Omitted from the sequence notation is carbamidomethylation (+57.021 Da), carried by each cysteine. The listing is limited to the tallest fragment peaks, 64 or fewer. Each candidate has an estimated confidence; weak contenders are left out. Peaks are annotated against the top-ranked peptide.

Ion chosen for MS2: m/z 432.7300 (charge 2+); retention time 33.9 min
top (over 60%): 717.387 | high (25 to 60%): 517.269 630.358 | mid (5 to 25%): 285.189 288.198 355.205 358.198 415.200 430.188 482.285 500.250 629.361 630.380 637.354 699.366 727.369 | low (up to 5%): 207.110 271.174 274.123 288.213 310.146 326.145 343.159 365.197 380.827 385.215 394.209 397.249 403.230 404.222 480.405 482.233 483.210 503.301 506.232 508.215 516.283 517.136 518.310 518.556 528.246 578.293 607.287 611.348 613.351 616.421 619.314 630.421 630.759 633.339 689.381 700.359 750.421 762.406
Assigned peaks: a2 = 207.110; y2-17 = 271.174; y2 = 288.198; internal-LND = 343.159; y3-18 = 385.215; y3 = 403.230; y4-17 = 500.250; y4 = 517.269; y5 = 630.358; y6-18 = 699.366; y6-17 = 700.359; y6 = 717.387
Leading candidate: FSLNDLR
Probability: 99%
Alternatives: nothing close
Modified residues: none
Chemical formula: C38H61N11O12
Mass error: -5.4 ppm
Share of listed intensity explained: 61%
Bonds covered: 5 of 6
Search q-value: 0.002
Protein's organism: Caulobacter vibrioides
Precursor neutral mass: 863.445 Da
Stretches of unproven order: L6-R7

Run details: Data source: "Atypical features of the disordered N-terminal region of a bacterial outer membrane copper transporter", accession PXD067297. The sample was taken from Caulobacter vibrioides NA1000. Conditions of this sample: strain: NA1000; medium: PYE. For digestion, trypsin was used. Instrument | timsTOF Pro.